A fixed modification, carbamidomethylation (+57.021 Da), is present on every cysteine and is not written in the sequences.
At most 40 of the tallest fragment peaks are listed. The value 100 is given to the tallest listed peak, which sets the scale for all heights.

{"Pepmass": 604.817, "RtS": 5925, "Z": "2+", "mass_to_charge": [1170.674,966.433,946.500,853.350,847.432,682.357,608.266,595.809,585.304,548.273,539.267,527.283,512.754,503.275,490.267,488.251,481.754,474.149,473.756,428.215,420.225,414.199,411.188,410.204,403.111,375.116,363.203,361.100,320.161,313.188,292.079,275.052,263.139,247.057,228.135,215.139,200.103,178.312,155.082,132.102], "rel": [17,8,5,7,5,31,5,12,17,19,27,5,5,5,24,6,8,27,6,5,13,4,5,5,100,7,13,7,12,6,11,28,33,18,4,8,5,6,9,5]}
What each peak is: y_2 263.139, y_7 682.357, y_6 585.304, int PPPAG 420.225, int PPPA 363.203, prec-18^2+ 595.809, y_3 320.161, y_5 488.251, b_3 313.188, b_4-18 410.204, b_4-17 411.188, b_5 527.283, b_4 428.215, b_10 946.500, b_2 200.103
Peptide call: QALDVPPPAGPF
Estimated probability: 99%
Modified residues: none
Elemental formula: C57H85N13O16
Explained intensity: 32%
Backbone bonds with an ion: 8 of 11
Protein: Napsin-A (NAPSA, O96009)
Residues: 359-370
Protein's organism: Homo sapiens
Neutral mass: 1207.619 Da
Residues whose order the peaks leave open: Q1-A2, P8-A9, P11-F12

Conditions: The material is from Homo sapiens. Enzyme used for proteolysis: chymotrypsin. Fragmentation by HCD.